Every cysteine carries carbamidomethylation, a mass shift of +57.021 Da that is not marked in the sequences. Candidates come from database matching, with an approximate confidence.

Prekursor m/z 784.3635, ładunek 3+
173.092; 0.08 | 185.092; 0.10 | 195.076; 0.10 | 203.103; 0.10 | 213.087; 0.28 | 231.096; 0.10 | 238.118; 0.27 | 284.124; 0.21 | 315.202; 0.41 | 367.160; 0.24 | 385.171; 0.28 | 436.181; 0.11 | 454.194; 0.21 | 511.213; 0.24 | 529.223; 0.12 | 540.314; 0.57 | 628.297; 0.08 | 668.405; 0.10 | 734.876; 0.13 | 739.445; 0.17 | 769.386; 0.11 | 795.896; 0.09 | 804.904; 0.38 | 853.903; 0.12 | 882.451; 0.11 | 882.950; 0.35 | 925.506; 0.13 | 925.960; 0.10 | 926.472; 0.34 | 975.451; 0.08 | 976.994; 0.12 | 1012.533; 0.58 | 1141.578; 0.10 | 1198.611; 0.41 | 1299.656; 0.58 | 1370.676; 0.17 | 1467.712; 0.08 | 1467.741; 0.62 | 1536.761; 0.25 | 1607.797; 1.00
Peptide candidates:
1. ETATSGVAS[+79.9663]PATGESGEAKPQPAK 0.95
Modifications: phosphorylation on S9; Formula: C94H156N27O41P; Theoretical neutral mass: 2350.0690 Da; Bonds covered: 12 of 23; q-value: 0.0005; Precursor neutral mass: 2350.069 Da; Residues whose order the peaks leave open: E1-T2, A3-S9, G16-E17, P20-Q21, P22-K24
Peaks accounted for:
173.092; 0.08 int. TA | 185.092; 0.10 ? | 195.076; 0.10 ? | 203.103; 0.10 a2 | 213.087; 0.28 b2-H2O | 231.096; 0.10 b2 | 238.118; 0.27 ? | 284.124; 0.21 b3-H2O | 315.202; 0.41 y3 | 367.160; 0.24 ? | 385.171; 0.28 b4-H2O | 436.181; 0.11 ? | 454.194; 0.21 ? | 511.213; 0.24 ? | 529.223; 0.12 b6-H2O | 540.314; 0.57 y5 | 628.297; 0.08 b7-H2O | 668.405; 0.10 y6 | 734.876; 0.13 ? | 739.445; 0.17 y7 | 769.386; 0.11 ? | 795.896; 0.09 ? | 804.904; 0.38 ? | 853.903; 0.12 ? | 882.451; 0.11 y19-H3PO4^2+ | 882.950; 0.35 ? | 925.506; 0.13 y9 | 925.960; 0.10 y20-H3PO4^2+ | 926.472; 0.34 ? | 975.451; 0.08 ? | 976.994; 0.12 ? | 1012.533; 0.58 y10 | 1141.578; 0.10 y11 | 1198.611; 0.41 y12 | 1299.656; 0.58 y13 | 1370.676; 0.17 y14 | 1467.712; 0.08 ? | 1467.741; 0.62 y15 | 1536.761; 0.25 y16-H3PO4 | 1607.797; 1.00 y17-H3PO4

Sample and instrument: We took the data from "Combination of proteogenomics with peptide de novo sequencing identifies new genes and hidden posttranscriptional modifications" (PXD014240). Sampled organism(s): Sordaria macrospora. Sample details: strain: R19027 (wild type); genotype: wild type; genome: PRJNA391581; material: mycelium; time: 7 days; medium: BMM liquid medium; method: trypsin digestion, pH 8. The proteins had been digested by trypsin.